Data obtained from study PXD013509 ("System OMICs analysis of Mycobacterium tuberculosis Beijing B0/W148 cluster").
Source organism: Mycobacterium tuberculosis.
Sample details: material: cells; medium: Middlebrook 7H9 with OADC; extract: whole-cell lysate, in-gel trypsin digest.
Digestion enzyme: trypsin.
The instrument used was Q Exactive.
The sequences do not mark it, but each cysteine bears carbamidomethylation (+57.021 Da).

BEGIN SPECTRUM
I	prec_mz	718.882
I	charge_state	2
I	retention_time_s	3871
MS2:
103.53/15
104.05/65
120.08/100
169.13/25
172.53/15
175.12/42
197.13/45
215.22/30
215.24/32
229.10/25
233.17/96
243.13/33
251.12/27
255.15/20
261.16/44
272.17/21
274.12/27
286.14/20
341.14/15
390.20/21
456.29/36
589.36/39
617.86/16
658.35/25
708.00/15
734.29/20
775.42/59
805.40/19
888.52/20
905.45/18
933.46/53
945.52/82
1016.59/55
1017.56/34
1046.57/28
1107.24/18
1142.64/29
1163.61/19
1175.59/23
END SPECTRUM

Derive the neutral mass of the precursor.
Neutral mass: 1435.749 Da; formula: (m/z − 1.00728) × 2.

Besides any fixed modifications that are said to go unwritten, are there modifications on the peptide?
No modifications to list.

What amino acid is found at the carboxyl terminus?
It is arginine (R).

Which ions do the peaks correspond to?
mz,ion
175.12,y1
589.36,y5
775.42,y7
888.52,y8
945.52,y9
1016.59,y10
1163.61,y11
274.12,b3
104.05,M immonium
120.08,F immonium

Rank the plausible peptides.
#1 AAMFAGLADSTLLR (confidence 95%)
Further peaks fit a co-eluting peptide: FLELFQSDLAPR, 2+, precursor 718.38. Ions: y2 272.17, b3 390.20, y4 456.29, y6 658.35, y10 1175.59